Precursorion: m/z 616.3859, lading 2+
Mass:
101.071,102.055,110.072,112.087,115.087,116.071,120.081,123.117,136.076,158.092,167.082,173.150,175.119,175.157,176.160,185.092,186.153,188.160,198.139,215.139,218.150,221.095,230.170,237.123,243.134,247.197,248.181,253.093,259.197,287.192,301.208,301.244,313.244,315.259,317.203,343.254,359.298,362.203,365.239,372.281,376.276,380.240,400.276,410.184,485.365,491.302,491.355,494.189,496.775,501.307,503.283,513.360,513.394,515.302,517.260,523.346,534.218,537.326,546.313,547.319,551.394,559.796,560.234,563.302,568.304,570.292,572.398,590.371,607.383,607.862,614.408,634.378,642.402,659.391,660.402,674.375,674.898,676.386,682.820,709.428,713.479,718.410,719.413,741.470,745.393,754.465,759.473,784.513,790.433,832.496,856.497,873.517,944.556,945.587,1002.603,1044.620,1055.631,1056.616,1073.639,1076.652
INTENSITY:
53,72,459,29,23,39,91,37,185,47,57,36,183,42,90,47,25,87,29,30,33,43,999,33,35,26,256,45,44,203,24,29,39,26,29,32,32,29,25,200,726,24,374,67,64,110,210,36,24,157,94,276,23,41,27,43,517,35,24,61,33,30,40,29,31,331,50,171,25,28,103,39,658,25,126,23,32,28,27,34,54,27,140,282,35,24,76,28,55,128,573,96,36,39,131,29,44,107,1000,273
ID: (+229.16)-GLLEVDK(+229.16) (99%)
Formula: C50[13C]8H100N10[15N]2O16; Calculated monoisotopic mass: 1230.7589 Da; Bonds covered: 6 of 6; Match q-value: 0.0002; Order taken from the database: none
Interpreted peaks: {"376.276": "y1+", "491.302": "y2+", "590.371": "y3+", "719.413": "y4+", "832.496": "y5+", "945.587": "y6+", "287.192": "b1+", "400.276": "b2+", "513.360": "b3+", "642.402": "b4+", "741.470": "b5+", "856.497": "b6+", "259.197": "a1+", "372.281": "a2+", "485.365": "a3+", "614.408": "a4+", "713.479": "a5+", "607.383": "parent-H2O++", "102.055": "imm E", "230.170": "whole tag"}

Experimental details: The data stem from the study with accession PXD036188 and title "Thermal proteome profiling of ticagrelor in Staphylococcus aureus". Sample origin: Staphylococcus aureus. Recorded for this sample: tmt mix: ticagrelor doses and temperatures (2D thermal proteome profiling). Digestion protease: trypsin. Instrument: Q Exactive.